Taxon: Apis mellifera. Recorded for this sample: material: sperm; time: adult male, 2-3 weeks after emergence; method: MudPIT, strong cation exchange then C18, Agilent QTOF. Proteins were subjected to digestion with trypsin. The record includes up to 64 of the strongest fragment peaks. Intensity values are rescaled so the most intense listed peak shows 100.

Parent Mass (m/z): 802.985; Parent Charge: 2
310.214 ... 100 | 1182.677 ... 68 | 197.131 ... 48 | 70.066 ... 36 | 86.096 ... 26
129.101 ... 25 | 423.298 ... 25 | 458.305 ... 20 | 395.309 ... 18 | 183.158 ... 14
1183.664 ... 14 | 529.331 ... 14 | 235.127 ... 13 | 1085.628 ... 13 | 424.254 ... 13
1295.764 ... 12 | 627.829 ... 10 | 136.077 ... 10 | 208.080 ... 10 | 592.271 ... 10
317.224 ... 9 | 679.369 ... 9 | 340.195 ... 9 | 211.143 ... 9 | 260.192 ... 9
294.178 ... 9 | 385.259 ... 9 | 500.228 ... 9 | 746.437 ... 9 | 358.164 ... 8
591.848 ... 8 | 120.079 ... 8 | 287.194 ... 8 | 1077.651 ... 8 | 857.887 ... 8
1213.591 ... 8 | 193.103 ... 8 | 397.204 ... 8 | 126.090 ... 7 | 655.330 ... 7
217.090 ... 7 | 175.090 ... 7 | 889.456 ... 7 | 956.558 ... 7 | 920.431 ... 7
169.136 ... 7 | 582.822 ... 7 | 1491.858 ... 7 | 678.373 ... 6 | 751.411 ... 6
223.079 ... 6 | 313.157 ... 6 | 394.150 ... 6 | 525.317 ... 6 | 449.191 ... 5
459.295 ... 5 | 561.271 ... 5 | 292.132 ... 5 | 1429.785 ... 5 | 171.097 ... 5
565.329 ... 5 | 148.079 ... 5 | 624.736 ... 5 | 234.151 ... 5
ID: IPVLPEGGLTVAPTLK, 99%
Modifications: none
Elemental formula: C75H129N17O21
Monoisotopic mass: 1603.9549 Da
Bonds covered: 9 of 15
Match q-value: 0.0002
Protein: Uncharacterized protein LOC107964493 (LOC107964493, A0A7M7IG91)
Organism: Apis mellifera
Specificity: one end was not made by the enzyme
Fragment annotation: 260.192 [y2]; 458.305 [y4]; 529.331 [y5]; 956.558 [y10]; 1085.628 [y11]; 1182.677 [y12]; 591.848 [y12^2]; 1295.764 [y13]; 1491.858 [y15]; 746.437 [y15^2]; 211.143 [b2]; 310.214 [b3]; 423.298 [b4]; 129.101 [y1-H2O]; 582.822 [y12-H2O^2]; 395.309 [a4]; 169.136 [PV-CO internal]; 197.131 [PV internal]; 397.204 [LPEG internal]; 70.066 [imm(P)]; 86.096 [imm(L/I)]; 1183.664 [y12+i]